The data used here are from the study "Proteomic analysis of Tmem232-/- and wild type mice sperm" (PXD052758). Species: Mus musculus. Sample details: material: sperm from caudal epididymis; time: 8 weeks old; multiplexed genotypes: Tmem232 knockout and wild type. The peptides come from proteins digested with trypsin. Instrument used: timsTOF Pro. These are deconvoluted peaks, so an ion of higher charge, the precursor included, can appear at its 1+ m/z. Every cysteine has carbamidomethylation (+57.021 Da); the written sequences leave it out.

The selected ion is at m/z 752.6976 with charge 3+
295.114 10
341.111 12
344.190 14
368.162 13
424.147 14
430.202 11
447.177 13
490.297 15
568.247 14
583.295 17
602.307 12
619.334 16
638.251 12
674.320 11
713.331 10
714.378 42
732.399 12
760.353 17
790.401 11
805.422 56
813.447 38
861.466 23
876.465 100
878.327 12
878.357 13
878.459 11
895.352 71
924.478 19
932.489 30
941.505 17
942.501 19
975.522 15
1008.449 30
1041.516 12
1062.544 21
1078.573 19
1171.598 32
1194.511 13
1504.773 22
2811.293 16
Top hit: QEQAHDDAIWSVAWETNKK
Reliability: probable
Not ruled out: -
Modifications: none | Molecular formula: C99H146N28O33 | Precursor mass error: +4.5 ppm | Intensity explained: 45% | Backbone bonds with an ion: 8 of 18 | From protein: Superkiller complex protein 8 (Skic8, Q9ERF3) | Protein positions: 11-29 | Observed mass: 2255.071 Da
Labelled peaks: y7 at 876.465 | b8 at 895.352 | y6 at 805.422 | b9 at 1008.449 | y9 at 1062.544 | y5 at 619.334 | y4 at 490.297 | y8 at 975.522 | internal-TNK at 344.190 | b10 at 1194.511 | b3-18 at 368.162 | y5-17 at 602.307 | b8-17 at 878.327